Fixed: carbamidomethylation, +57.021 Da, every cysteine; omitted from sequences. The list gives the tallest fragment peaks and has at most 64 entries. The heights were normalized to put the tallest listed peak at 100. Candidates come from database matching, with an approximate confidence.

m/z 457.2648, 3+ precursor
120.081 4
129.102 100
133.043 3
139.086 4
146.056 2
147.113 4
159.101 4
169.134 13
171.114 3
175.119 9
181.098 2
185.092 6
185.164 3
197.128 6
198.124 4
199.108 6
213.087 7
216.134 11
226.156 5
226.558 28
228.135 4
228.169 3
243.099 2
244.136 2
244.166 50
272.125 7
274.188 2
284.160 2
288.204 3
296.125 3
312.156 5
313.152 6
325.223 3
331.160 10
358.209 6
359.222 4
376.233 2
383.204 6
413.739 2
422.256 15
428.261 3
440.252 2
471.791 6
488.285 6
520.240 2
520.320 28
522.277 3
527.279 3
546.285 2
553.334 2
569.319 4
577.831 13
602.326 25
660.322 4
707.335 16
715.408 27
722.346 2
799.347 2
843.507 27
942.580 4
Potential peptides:
* SKDPVKINEAIR, probability 99%
Explained intensity: 42% | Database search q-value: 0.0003 | Neutral mass: 1368.773 Da | Residues the ladder does not order: S1-K2, E9-A10
What each peak is: 175.12 (y1), 288.20 (y2), 488.29 (y4), 602.33 (y5), 715.41 (y6), 358.21 (y6^2), 843.51 (y7), 422.26 (y7^2), 942.58 (y8), 471.79 (y8^2), 520.32 (y9^2), 577.83 (y10^2), 216.13 (b2), 331.16 (b3), 527.28 (b5), 413.74 (y7-17^2), 569.32 (y10-17^2), 198.12 (b2-18), 199.11 (b2-17), 313.15 (b3-18), 312.16 (int(DPV)), 325.22 (int(PVK)), 440.25 (int(KDPV))

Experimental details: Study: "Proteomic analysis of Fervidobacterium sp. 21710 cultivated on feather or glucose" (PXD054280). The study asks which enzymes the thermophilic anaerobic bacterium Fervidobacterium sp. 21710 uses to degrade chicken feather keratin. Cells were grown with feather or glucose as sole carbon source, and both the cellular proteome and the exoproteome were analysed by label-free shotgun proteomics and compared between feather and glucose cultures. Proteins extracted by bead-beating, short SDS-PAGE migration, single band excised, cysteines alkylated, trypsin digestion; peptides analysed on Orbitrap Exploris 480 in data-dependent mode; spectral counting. Sample details: organism: Fervidobacterium sp; strain: DSM 21710; genome: CP126500. Enzyme: trypsin. Recorded on Orbitrap Exploris 480.